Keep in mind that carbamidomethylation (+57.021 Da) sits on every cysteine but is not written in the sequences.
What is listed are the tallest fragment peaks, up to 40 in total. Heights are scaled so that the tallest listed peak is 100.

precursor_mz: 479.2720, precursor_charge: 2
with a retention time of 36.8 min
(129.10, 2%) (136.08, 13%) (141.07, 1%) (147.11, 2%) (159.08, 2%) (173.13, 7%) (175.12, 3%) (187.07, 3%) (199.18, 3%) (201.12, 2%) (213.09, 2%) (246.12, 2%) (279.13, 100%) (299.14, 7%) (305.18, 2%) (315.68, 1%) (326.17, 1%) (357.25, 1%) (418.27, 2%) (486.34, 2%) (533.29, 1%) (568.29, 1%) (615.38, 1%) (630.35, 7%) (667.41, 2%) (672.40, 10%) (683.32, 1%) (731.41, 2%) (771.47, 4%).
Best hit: GEVGELVVR
Assignment confidence: fairly confident
Could also be: nothing close
Mods: none | Theoretical neutral mass: 956.5291 Da | Intensity explained: 13% | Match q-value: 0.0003 | Measured neutral mass: 956.529 Da | Residues whose order the peaks leave open: G1-E2, L6-V8
Peak annotations: 175.12 (y1), 486.34 (y4), 615.38 (y5), 672.40 (y6), 771.47 (y7), 187.07 (b2), 159.08 (a2)
Probable second peptide in the scan: YYPDLSAK/2 at m/z 478.74, with 147.11 (y1), 305.18 (y3), 418.27 (y4), 533.29 (y5), 630.35 (y6)

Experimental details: The sample was taken from Moorella thermoacetica ATCC 39073. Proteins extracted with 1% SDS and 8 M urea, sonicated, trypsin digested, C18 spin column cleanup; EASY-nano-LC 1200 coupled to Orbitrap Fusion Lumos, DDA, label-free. enzyme=trypsin. Spectra from Orbitrap Fusion Lumos, fragmentation method HCD.